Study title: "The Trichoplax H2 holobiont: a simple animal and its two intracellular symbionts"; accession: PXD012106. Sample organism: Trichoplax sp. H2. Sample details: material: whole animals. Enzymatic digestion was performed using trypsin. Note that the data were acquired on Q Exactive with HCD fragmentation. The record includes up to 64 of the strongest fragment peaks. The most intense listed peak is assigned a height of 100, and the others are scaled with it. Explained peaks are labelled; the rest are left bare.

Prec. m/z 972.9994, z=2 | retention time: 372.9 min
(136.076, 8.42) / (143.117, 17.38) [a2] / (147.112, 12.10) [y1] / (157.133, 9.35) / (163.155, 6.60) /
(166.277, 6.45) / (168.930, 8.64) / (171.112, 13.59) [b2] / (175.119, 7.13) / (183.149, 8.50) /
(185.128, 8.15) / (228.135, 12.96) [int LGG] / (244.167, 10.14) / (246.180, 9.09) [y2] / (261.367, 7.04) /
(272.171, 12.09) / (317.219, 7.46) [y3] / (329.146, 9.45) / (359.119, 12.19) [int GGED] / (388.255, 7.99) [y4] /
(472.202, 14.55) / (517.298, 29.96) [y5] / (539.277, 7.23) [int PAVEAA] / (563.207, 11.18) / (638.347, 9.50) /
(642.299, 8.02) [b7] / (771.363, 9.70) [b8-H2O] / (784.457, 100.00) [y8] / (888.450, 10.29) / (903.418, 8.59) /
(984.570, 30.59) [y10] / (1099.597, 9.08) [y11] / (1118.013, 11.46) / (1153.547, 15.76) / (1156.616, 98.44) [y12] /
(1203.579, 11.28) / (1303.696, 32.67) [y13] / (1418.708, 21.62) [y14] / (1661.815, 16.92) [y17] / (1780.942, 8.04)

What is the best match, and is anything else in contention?
1) GILGGEDFGDSLPAVEAAVK - confident

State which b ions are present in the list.
b2 and b7.

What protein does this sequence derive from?
Spectrin beta chain (TRIADDRAFT_32414, B3SAT8, Trichoplax adhaerens), residues 419 to 438.

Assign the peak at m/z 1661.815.
mz=1661.815; ion=y17; description=the last 17 residues (GGEDFGDSLPAVEAAVK), charge 1+